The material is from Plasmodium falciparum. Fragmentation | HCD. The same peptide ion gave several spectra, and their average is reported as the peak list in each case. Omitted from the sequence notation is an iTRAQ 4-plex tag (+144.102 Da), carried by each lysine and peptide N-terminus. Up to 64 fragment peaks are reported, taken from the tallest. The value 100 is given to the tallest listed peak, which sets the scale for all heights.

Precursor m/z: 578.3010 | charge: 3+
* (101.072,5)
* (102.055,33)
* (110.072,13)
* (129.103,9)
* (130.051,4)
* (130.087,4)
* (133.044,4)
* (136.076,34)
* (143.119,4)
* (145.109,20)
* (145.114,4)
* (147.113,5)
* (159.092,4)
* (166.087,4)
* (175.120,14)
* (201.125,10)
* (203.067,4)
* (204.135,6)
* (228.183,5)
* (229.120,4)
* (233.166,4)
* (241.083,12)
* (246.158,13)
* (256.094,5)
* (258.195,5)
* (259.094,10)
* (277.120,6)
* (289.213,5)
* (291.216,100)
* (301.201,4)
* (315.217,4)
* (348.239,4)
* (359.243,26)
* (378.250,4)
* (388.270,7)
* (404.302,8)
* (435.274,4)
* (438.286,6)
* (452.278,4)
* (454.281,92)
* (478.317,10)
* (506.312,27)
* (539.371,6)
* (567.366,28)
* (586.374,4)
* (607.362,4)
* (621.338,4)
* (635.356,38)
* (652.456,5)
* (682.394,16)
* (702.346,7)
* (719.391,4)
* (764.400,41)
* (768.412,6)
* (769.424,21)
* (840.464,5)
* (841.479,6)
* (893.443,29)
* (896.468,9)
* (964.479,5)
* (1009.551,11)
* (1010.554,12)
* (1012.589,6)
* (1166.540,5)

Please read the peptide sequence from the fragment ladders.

Neutral mass 1731.881 Da (precursor m/z 578.3010, 3+).

y ladder, read from the C-terminal end, beginning with water plus a proton (19.018):
y1 291.216: +272.198 = K(+144.10)
y2 454.281: +163.065 = Y
y3 567.366: +113.085 = L/I
y4 682.394: +115.028 = D
y5 769.424: +87.030 = S
y6 840.464: +71.040 = A
End of the y ladder to MH+: 892.42 = an unresolved gap

b series, N-terminal residue first, counted from a proton (1.007):
b1 246.158: +245.151 = T with the terminal +144.10
b2 359.243: +113.085 = L/I
b3 506.312: +147.069 = F
b4 635.356: +129.044 = E
b5 764.400: +129.044 = E
b6 893.443: +129.043 = E
b7 964.479: +71.036 = A
b9 1166.540: +202.061 = a gap (could be A + M, or C + V, or D + S, in either order)
From the final b ion to the full peptide (MH+, water subtracted): 548.34 = an unresolved gap

The peptide in the match is TIFEEEASDLYK, at 1731.881 Da by calculation. Note that the steps do not separate L from I.

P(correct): 0.99
Fragment assignments: 291.216 is y1+ | 454.281 is y2+ | 764.400 is b5+ | 635.356 is b4+ | 136.076 is imm. Y | 102.055 is imm. E | 893.443 is b6+ | 567.366 is y3+ | 506.312 is b3+ | 359.243 is b2+ | 769.424 is y5+ | 145.109 is tag ion | 682.394 is y4+ | 246.158 is b1+ | 241.083 is internal EE-H2O | 201.125 is internal DL-CO | 478.317 is a3+ | 259.094 is internal EE | 277.120 is internal FE | 840.464 is y6+ | 1166.540 is b9+ | 964.479 is b7+ | 229.120 is internal DL | 607.362 is a4+ | 203.067 is internal SD